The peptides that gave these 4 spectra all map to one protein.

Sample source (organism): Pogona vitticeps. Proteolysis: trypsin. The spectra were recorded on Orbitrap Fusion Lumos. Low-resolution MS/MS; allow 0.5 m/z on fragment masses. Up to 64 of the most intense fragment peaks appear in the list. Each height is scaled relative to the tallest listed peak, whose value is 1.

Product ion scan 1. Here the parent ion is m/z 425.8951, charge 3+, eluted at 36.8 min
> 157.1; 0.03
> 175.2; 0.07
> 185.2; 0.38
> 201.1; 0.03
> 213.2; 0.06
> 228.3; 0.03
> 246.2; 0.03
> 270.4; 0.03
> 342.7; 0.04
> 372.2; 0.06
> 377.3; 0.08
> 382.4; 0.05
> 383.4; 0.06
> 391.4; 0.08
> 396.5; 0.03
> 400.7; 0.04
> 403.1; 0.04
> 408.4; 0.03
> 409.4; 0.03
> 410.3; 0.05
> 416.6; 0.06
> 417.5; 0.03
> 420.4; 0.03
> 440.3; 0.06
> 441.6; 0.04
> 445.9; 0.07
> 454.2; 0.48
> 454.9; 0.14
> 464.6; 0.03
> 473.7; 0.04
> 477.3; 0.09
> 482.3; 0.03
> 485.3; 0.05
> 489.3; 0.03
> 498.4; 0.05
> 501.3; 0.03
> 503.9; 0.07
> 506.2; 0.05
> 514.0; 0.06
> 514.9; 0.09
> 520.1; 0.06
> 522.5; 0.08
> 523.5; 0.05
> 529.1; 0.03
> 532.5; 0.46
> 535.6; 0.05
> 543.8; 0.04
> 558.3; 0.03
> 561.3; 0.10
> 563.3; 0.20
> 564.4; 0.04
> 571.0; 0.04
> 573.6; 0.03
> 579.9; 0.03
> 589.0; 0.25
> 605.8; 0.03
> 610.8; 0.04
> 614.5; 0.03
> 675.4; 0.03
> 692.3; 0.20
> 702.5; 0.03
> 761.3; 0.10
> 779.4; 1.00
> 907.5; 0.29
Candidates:
- VIGVKSEGEMAR	0.99
Fragment annotation: 779.4 y7 | 454.2 y8++ | 532.5 y10++ | 185.2 a2 | 907.5 y8 | 589.0 y11++ | 563.3 y5 | 692.3 y6 | 761.3 y7-H2O | 503.9 y9++ | 175.2 y1 | 213.2 b2 | 506.2 y4 | 564.4 y5 M+1 | 157.1 y1-H2O | 489.3 y4-NH3 | 246.2 y2

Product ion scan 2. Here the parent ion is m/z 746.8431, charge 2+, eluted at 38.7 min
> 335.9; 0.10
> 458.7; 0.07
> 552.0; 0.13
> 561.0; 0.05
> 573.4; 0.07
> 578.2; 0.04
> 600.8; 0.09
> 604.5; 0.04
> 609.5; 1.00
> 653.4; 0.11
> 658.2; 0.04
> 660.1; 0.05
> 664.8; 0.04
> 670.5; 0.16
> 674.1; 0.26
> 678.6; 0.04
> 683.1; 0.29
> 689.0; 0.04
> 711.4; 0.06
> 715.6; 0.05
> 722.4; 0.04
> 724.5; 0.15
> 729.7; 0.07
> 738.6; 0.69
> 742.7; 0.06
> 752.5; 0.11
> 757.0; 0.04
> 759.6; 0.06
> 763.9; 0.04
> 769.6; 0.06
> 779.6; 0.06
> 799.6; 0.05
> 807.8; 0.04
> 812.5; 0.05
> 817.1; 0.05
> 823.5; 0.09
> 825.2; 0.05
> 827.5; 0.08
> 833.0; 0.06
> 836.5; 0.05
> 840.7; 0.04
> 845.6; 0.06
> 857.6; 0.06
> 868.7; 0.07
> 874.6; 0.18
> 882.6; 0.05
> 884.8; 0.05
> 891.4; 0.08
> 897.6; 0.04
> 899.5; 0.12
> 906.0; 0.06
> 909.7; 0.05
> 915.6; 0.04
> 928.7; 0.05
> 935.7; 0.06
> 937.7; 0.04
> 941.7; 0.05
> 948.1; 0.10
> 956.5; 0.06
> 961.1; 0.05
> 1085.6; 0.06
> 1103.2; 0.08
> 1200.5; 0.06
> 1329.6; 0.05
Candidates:
- RRQNDVFGEDEQ	0.99
Fragment annotation: 609.5 b10++ | 674.1 b11++ | 670.5 b5 | 724.5 y6 | 552.0 b9++ | 899.5 b7-NH3 | 653.4 b5-NH3 | 752.5 b6-NH3 | 823.5 y7 | 1200.5 b10-NH3 | 1085.6 b9-NH3 | 769.6 b6 | 956.5 b8-NH3 | 1329.6 b11-NH3

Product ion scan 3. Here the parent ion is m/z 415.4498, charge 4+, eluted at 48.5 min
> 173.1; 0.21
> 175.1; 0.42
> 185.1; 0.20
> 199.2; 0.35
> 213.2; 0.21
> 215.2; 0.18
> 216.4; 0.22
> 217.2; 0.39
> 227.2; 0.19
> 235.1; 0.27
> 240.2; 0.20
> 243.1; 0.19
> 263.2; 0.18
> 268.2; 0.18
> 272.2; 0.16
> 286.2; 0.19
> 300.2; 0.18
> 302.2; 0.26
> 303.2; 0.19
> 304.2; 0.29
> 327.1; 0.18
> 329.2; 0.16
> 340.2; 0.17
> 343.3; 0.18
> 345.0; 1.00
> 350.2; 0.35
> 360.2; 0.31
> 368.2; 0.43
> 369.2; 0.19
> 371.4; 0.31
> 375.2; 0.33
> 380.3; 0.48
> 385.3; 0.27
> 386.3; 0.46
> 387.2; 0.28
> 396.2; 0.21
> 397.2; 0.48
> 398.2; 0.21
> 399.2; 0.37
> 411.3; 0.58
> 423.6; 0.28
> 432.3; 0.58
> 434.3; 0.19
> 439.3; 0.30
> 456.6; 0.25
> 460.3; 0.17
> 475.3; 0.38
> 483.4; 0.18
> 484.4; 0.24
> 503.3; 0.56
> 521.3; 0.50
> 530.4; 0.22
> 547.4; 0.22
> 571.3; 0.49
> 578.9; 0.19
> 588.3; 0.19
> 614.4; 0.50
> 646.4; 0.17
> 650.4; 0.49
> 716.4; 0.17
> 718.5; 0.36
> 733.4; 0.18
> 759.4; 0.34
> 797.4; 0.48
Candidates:
- RM(+15.99)AGAPFDFESMKR	0.99
Fragment annotation: 411.3 precursor-H2O++++ | 503.3 b5 | 614.4 y10++ | 521.3 y4 | 650.4 y5 | 797.4 y6 | 386.3 y9+++ | 175.1 y1 | 375.2 b3 | 304.2 b2 | 530.4 y8++ | 286.2 y2-NH3 or b2-H2O | 434.3 y3 | 303.2 y2 | 578.9 y9++

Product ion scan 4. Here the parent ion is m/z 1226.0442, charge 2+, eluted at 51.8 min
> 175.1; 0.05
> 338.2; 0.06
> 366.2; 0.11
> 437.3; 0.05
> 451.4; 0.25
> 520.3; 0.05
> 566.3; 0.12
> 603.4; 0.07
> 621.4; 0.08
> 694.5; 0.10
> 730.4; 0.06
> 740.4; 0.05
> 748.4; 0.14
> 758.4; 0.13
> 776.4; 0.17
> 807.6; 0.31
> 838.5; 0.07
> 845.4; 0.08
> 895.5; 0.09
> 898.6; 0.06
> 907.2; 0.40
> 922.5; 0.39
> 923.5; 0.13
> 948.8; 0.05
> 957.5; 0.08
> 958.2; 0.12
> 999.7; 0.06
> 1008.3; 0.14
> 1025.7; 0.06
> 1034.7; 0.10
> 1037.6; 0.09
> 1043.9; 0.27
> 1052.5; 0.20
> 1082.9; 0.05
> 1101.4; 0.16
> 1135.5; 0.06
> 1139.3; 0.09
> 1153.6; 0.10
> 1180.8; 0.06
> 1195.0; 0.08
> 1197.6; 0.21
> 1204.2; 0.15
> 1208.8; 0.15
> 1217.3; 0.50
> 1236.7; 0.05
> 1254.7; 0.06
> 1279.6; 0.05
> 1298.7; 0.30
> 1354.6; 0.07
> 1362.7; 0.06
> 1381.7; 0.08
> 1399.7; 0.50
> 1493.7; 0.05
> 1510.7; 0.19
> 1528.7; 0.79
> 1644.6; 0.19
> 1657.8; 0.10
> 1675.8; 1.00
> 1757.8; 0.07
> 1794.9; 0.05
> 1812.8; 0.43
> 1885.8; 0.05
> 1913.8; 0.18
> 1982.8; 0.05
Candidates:
- SYDATTHFETTC(+57.02)DDIKDIYR	0.99
Fragment annotation: 1675.8 y13 | 1528.7 y12 | 1399.7 y11 | 1217.3 precursor-H2O++ | 1812.8 y14 | 907.2 y14++ | 922.5 y7 | 807.6 y6 | 1298.7 y10 | 1043.9 y17++ | 451.4 y3 | 1197.6 y9 | 1052.5 b9 | 1644.6 b14 | 1510.7 y12-H2O | 1913.8 y15 | 776.4 b7 | 1101.4 y18++ | 748.4 a7 | 1008.3 y16++ | 758.4 b7-H2O | 923.5 b8 | 566.3 y4 | 366.2 b3 | 694.5 y5 | 1657.8 y13-H2O | 1034.7 y17-H2O++ | 1153.6 b10 | 1037.6 y8 | 895.5 a8 | 1139.3 b19++ | 1381.7 y11-H2O | 957.5 y15++ | 621.4 b6-H2O | 838.5 y13++ | 1757.8 b15 | 1135.5 b10-H2O | 1254.7 b11 | 437.3 b4 | 1236.7 b11-H2O | 1885.8 b16 | 1982.8 b17-H2O | 520.3 b5-H2O | 175.1 y1 | 1794.9 y14-H2O

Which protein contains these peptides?
Rab GDP dissociation inhibitor (GDI1, A0A6J0TM46).

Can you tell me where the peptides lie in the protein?
VIGVKSEGEMAR (265-276), SYDATTHFETTCDDIKDIYR (403-422), RMAGAPFDFESMKR (423-436), RRQNDVFGEDEQ (436-447).

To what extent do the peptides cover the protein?
57 of 447 residues, which is 13%.